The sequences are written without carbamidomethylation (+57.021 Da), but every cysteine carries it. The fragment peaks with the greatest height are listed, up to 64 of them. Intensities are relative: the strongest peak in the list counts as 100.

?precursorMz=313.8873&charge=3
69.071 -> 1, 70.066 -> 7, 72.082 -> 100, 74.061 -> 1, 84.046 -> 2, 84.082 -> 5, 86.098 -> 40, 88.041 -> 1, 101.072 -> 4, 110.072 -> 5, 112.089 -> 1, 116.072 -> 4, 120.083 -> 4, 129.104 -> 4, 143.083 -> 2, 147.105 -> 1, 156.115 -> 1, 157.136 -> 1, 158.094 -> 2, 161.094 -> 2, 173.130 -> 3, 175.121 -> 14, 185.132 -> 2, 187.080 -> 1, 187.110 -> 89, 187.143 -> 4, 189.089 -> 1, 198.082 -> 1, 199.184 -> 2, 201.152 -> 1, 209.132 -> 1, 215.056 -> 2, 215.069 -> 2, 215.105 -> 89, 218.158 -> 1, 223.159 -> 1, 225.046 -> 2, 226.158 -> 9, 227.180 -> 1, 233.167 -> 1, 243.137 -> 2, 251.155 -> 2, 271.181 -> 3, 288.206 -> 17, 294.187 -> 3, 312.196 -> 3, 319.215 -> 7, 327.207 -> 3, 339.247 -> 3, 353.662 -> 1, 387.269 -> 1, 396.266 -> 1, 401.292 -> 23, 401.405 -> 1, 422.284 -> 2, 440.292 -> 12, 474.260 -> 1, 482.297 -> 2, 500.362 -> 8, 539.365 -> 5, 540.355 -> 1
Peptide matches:
1) KPTLVILR [very high, 99%]
Formula: C44H82N12O10; Calculated mass: 938.6277 Da; Error: +13.2 ppm; Explained intensity: 51%; Bonds covered: 6 of 7; Measured neutral mass: 938.640 Da; Residues the ladder does not order: K1-P2
What each peak is: 70.066 immonium P, 72.082 immonium V, 74.061 immonium T, 84.082 immonium K-NH3, 86.098 immonium L/I, 112.089 immonium R-NH3, 158.094 y1-NH3, 175.121 y1, 199.184 int IL-CO, 201.152 y3^2, 209.132 b2-NH3, 226.158 b2, 227.180 int IL, 271.181 y2-NH3, 288.206 y2, 294.187 int PTL-H2O, 312.196 int PTL, 327.207 b3, 401.292 y3, 422.284 b4-H2O, 440.292 b4, 500.362 y4, 539.365 b5

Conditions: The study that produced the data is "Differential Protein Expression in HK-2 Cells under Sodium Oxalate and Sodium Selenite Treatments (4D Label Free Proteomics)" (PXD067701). Organism: Homo sapiens. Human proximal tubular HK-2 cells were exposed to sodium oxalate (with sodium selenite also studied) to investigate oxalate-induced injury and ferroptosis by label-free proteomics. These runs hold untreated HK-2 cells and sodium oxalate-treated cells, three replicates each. Recorded for this sample: strain: HK-2; material: cells; treatment: sodium oxalate. The enzyme used for digestion was trypsin. Acquisition details: instrument Q Exactive, fragmentation HCD.